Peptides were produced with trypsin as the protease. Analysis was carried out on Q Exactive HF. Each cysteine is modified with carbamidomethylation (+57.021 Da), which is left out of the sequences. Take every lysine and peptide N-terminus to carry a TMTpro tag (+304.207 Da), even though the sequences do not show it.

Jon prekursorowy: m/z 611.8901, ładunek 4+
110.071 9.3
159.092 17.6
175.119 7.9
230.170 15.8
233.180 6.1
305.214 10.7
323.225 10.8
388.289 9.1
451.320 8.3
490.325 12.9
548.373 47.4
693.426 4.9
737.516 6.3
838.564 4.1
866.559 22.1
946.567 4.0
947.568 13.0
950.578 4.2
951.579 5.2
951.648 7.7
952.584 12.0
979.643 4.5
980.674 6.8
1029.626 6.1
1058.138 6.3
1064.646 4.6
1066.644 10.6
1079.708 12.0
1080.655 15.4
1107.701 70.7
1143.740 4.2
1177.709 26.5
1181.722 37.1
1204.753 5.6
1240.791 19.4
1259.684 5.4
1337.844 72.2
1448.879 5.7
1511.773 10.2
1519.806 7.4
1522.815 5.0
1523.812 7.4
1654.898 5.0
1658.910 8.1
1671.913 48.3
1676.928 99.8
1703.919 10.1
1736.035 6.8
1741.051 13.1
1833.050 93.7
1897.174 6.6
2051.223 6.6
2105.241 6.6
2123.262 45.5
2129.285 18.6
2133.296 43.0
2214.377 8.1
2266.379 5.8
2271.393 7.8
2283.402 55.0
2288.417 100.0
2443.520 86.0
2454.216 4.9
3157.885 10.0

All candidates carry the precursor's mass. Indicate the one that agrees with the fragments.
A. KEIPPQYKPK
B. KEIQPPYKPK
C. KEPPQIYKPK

Answer B: KEIQPPYKPK.

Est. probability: 0.99
Fragment assignments:
  451.32 y1+
  548.37 y2+
  980.67 y3+
  1143.74 y4+
  1240.79 y5+
  1337.84 y6+
  737.52 b1+
  866.56 b2+
  979.64 b3+
  490.33 b3++
  1107.70 b4+
  1204.75 b5+
  1897.17 b8+
  1448.88 y7-NH3+
  838.56 a2+
  951.65 a3+
  1079.71 a4+
  693.43 int(PYK)
  305.21 whole tag